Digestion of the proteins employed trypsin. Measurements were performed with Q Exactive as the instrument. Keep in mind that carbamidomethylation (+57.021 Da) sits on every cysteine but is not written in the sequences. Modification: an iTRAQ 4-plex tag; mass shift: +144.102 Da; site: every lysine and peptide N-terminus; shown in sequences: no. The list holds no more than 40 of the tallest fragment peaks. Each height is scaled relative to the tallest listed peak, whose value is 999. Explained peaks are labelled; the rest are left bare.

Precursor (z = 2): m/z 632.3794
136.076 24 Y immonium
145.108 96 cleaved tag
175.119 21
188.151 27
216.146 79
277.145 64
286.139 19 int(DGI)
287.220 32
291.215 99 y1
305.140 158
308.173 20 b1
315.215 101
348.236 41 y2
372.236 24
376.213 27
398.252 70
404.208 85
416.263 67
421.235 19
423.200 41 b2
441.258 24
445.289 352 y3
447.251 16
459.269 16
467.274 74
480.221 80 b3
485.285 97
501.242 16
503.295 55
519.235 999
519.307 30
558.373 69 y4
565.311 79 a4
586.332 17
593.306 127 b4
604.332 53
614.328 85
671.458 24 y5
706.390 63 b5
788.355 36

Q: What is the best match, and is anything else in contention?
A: YDGIILPGK
Match probability: 0.99

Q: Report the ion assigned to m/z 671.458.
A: Ion: y5. m/z: 671.458. Corresponds to the last 5 residues (ILPGK), charge 1+.